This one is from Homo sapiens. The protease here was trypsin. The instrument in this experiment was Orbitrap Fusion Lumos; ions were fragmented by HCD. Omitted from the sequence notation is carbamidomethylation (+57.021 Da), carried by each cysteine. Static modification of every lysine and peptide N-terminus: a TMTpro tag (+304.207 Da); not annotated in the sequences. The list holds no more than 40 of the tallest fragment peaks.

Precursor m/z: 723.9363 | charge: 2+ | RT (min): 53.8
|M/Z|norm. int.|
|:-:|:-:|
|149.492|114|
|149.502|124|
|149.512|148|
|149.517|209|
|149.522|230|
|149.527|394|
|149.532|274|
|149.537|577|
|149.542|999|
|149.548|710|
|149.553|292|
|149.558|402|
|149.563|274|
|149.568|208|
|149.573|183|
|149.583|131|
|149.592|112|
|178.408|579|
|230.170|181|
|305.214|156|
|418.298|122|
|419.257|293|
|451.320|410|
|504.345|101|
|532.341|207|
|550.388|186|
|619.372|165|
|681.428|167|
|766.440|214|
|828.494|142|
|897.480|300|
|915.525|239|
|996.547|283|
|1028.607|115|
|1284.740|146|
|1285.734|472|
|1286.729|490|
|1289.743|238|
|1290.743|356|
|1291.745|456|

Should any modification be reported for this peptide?
No.

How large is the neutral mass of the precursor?
M = (m/z − 1.00728) × 2 = 1445.858 Da.

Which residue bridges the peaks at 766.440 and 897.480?
Gap 131.040: methionine (M), residue mass 131.040.

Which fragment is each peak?
451.320 y1 +K
550.388 y2 +V
681.428 y3 +M
828.494 y4 +F
915.525 y5 +S
1028.607 y6 +I
419.257 b1 +N
532.341 b2 +I
619.372 b3 +S
766.440 b4 +F
897.480 b5 +M
996.547 b6 +V
504.345 a2
305.214 tag ion

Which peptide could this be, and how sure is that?
- NISFMVK | confident, 99%

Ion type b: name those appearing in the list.
b1, b2, b3, b4, b5 and b6.

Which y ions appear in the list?
y1, y2, y3, y4, y5 and y6.